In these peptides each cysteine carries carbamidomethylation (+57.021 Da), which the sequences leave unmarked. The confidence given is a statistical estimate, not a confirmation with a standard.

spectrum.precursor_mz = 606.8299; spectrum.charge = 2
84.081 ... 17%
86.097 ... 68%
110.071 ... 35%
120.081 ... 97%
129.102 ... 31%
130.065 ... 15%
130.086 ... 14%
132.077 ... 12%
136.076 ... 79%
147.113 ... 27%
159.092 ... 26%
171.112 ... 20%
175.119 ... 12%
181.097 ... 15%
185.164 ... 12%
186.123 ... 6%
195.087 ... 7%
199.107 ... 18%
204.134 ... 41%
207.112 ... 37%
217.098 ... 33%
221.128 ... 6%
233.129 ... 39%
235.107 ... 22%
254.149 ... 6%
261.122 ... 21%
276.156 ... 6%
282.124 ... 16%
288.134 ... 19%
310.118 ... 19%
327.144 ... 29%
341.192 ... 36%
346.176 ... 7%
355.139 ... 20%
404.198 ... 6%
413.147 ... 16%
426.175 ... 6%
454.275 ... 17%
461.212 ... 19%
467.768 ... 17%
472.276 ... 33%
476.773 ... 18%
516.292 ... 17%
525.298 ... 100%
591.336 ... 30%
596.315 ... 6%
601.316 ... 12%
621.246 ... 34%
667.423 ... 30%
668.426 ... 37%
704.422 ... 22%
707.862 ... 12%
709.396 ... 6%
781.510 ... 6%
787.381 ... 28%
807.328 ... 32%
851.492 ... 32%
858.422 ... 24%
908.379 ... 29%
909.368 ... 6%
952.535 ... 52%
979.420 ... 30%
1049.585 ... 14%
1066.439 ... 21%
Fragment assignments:
mz,ion
147.113,y1
204.134,y2
341.192,y3
454.275,y4
591.336,y5
704.422,y6
851.492,y7
952.535,y8
476.773,y8++
1049.585,y9
525.298,y9++
261.122,b2
129.102,y1-H2O
130.086,y1-NH3
186.123,y2-H2O
467.768,y8-H2O++
516.292,y9-H2O++
233.129,a2
171.112,internal PT-CO
181.097,internal PT-H2O
195.087,internal HG
199.107,internal PT
346.176,internal PTF
596.315,internal PTFLH
84.081,immonium K-NH3
86.097,immonium L/I
110.071,immonium H
120.081,immonium F
136.076,immonium Y
Call: YPTFLHLHGK
Certainty: firm
Elemental formula: C59H85N15O13 | Precursor error: +0.1 ppm | Bond coverage: 9 of 9 | From protein: FACT complex subunit SSRP1 (SSRP1, Q08945) | Location: 219-228 | Protein's organism: Homo sapiens | Residues whose order the peaks leave open: none

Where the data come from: The sample is from Homo sapiens. Acquired with HCD fragmentation.